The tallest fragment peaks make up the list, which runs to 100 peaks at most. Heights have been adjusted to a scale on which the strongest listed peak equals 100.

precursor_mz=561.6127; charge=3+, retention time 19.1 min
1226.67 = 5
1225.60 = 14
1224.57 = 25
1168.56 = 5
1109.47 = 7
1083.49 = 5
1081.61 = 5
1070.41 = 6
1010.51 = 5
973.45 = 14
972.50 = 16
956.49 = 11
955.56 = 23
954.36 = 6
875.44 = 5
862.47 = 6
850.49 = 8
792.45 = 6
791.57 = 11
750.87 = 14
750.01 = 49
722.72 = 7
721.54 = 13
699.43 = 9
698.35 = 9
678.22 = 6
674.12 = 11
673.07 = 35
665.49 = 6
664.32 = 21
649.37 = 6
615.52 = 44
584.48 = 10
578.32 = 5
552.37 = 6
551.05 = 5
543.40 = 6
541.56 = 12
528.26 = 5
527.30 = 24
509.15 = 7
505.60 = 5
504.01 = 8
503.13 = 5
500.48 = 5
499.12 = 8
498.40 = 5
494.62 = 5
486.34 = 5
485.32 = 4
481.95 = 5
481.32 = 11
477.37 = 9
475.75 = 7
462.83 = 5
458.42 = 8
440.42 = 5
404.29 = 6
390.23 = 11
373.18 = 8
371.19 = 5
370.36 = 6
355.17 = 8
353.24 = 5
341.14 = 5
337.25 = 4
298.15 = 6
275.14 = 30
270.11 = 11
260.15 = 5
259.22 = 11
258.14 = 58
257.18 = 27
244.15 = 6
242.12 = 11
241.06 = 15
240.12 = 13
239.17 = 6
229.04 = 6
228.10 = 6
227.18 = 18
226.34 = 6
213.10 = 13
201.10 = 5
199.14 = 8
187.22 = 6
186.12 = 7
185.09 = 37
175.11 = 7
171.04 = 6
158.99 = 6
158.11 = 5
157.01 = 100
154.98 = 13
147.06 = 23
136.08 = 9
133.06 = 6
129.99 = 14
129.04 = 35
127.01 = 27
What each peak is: y1 +K at 147.06, y2 +Q at 275.14, y3 +D at 390.23, y5 +C(+57.02)V at 649.37, y7 +PE at 875.44, y8 +P at 972.50, y10(2+) +TR at 615.52, y11(2+) +D at 673.07, y12(2+) +P at 721.54, y12(3+) at 481.32, y13(2+) +G at 750.01, b2 +AL at 185.09, y1-H2O at 129.04, y2-H2O at 257.18, y2-NH3 at 258.14, y3-NH3 at 373.18, a2 at 157.01, a6 at 527.30
First choice: ALGPDTRPPEC(+57.02)VDQK (firm)
Modified residues: carbamidomethylation on C11 | Molecular formula: C70H115N21O25S | Precursor mass error: +4.1 ppm | Backbone bonds with an ion: 10 of 14 | Stretches of unproven order: A1-L2, T6-R7, P9-E10, C11-V12

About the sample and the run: The sample derives from Sus scrofa domesticus. Proteomics of seminal plasma extracellular vesicles from boars with extremely high or low sperm motility, to find protein biomarkers related to sperm motility. Twelve boars were studied, six per motility group. Enzyme: trypsin. Mass spectrometer: Orbitrap Fusion. Fragmentation method: HCD. Fragment masses are of low resolution, good to about 0.5 m/z.